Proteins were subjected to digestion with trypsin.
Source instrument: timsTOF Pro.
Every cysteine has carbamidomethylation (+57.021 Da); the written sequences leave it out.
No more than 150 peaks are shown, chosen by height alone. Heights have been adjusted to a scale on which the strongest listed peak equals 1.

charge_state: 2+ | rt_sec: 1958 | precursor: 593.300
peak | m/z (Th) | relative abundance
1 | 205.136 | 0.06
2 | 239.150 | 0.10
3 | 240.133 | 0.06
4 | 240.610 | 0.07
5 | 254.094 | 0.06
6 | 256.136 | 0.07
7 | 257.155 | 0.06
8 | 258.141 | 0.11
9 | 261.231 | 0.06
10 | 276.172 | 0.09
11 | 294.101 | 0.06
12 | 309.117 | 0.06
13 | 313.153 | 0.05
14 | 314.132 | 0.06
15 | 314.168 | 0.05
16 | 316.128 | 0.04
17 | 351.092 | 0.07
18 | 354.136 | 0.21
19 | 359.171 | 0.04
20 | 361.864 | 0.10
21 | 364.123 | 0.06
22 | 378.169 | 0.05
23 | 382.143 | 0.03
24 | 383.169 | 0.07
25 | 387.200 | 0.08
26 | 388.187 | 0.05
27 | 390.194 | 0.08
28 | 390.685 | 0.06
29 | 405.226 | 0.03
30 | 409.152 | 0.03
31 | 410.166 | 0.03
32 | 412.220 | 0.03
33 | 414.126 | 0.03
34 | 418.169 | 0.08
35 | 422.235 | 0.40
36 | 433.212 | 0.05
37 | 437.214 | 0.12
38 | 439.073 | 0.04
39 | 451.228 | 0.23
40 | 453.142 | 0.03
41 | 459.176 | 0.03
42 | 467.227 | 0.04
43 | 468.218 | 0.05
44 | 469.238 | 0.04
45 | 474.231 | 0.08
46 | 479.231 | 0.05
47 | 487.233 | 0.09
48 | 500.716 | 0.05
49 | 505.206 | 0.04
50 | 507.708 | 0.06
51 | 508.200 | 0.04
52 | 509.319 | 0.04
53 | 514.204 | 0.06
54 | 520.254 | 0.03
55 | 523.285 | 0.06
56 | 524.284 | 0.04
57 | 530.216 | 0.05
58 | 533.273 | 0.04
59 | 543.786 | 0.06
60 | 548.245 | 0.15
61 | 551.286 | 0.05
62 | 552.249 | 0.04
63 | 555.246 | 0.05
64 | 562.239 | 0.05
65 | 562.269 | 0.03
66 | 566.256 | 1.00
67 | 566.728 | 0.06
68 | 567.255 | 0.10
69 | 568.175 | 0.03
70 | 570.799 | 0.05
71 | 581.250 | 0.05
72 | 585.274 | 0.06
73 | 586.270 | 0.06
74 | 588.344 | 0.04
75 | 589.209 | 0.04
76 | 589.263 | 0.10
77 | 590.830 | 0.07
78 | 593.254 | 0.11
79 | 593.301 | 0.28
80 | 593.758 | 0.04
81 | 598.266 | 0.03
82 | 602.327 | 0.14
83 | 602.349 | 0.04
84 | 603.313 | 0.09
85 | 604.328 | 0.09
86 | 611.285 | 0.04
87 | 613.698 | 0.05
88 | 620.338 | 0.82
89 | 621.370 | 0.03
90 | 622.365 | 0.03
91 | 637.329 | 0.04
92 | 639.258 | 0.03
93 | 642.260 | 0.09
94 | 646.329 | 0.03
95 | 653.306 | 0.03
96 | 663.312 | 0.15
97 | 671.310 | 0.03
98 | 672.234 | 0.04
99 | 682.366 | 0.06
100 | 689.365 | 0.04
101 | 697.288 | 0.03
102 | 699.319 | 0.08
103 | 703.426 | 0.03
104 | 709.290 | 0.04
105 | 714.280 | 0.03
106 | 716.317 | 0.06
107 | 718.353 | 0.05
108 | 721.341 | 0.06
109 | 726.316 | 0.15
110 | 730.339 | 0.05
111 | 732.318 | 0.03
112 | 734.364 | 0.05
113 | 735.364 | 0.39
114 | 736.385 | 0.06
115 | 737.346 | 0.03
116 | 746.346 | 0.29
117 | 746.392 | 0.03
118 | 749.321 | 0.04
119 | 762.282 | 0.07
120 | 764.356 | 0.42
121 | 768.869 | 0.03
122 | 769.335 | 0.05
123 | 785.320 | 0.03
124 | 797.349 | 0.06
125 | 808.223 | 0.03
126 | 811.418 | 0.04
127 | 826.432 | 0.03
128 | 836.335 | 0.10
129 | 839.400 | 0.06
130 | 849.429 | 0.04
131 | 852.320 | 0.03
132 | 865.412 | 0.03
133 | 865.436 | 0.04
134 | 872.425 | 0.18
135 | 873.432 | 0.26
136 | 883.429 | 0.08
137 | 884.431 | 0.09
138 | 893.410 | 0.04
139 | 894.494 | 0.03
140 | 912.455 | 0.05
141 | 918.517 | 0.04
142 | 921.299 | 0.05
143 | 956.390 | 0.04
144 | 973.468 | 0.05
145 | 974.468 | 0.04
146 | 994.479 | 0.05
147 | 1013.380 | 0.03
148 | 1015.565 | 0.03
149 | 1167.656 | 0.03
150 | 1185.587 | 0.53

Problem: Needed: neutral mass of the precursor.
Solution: Take the m/z, subtract 1.00728, multiply what remains by 2, and you get 1184.585 Da.

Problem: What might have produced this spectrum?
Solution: [+42.0106]-GLTHDPTFQK (prob. 0.99)

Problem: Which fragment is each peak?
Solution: 258.141 is y2-NH3; 314.132 is int(DPT); 314.168 is b3; 422.235 is y3; 433.212 is b4-H2O; 451.228 is b4; 467.227 is int(LTHD); 474.231 is int(PTFQ); 487.233 is y8^2; 523.285 is y4; 524.284 is y4 iso1; 543.786 is y9^2; 548.245 is b5-H2O; 566.256 is b5; 567.255 is b5 iso1; 593.301 is parent^2; 602.327 is y5-H2O; 603.313 is y5-NH3; 620.338 is y5; 663.312 is b6; 735.364 is y6; 746.346 is b7-H2O; 764.356 is b7; 872.425 is y7; 893.410 is b8-H2O; 973.468 is y8; 974.468 is y8 iso1; 1185.587 is parent

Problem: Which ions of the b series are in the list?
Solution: b3, b4, b5, b6 and b7.

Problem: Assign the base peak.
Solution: The ion observed at m/z 566.256 is b5. It represents the first 5 residues (GLTHD), charge 1+.